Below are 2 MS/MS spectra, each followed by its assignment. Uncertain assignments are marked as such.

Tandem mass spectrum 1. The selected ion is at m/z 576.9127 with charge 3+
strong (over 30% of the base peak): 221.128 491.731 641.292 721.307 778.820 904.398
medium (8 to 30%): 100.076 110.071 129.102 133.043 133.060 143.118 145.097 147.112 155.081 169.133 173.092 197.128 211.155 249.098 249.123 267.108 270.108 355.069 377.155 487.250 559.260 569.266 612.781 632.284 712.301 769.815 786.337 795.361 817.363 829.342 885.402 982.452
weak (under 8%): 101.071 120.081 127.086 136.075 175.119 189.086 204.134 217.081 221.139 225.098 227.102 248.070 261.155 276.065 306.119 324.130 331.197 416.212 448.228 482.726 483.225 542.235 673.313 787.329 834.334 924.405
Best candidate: ATDC[Carbamidomethyl]GSGREPEGSYSR [0.75]
Fragment annotation: 778.820 y14^2, 641.292 y12^2, 721.307 y13^2, 145.097 a2, 569.266 y5, 612.781 y11^2, 173.092 b2, 795.361 y7, 155.081 b2-H2O, 829.342 y15^2, 270.108 b3-H2O, 133.043 Imm-C(cam), 712.301 y13-H2O^2, 632.284 y12-H2O^2, 769.815 y14-H2O^2, 175.119 y1, 136.075 Imm-Y, 217.081 int TD, 276.065 int DC[Carbamidomethyl], 189.086 int TD-CO, 924.405 y8, 248.070 int DC[Carbamidomethyl]-CO, 227.102 int EP

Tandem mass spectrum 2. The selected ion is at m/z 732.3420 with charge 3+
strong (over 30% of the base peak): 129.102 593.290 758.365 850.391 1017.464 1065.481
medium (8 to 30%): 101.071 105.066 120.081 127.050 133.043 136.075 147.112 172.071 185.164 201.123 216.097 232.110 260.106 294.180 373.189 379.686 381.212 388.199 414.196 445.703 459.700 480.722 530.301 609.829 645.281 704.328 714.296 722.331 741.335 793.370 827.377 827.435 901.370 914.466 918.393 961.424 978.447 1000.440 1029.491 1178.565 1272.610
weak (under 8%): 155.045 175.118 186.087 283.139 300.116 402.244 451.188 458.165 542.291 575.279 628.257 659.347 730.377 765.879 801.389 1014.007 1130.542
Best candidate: TDKDANIC[Carbamidomethyl]VISQGAEPDSFK [0.75]
Fragment annotation: 593.290 y5, 850.391 y8, 1065.481 y10, 1017.464 b9, 758.365 b7, 129.102 y1-H2O, 414.196 int DANI, 133.043 Imm-C(cam), 961.424 y9-NH3, 1178.565 y11, 645.281 b6, 918.393 b8, 101.071 Imm-Q, 381.212 y3, 722.331 y6, 793.370 y7, 216.097 int SQ, 978.447 y9, 147.112 y1, 260.106 int C[Carbamidomethyl]V, 232.110 int C[Carbamidomethyl]V-CO, 459.700 b8^2, 379.686 b7^2, 373.189 int IC[Carbamidomethyl]V, 704.328 y6-H2O, 1000.440 b9-NH3, 201.123 int IS, 120.081 Imm-F, 294.180 y2, 901.370 b8-NH3, 480.722 y9-H2O^2, 741.335 b7-NH3, 575.279 y5-H2O, 300.116 int PDS, 451.188 b8-NH3^2, 628.257 b6-NH3, 186.087 int AN, 1130.542 b10

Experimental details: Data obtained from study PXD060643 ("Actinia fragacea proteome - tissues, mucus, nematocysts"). The sample was sourced from Actinia fragacea. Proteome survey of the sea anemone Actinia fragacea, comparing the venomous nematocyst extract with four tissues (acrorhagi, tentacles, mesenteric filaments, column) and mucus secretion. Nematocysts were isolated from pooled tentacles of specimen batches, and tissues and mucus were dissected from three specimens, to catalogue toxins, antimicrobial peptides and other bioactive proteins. Sample details: material: nematocysts; extract: SDT buffer protein extract, trypsin digest. The enzyme used for digestion was trypsin. Source instrument: Q Exactive HF.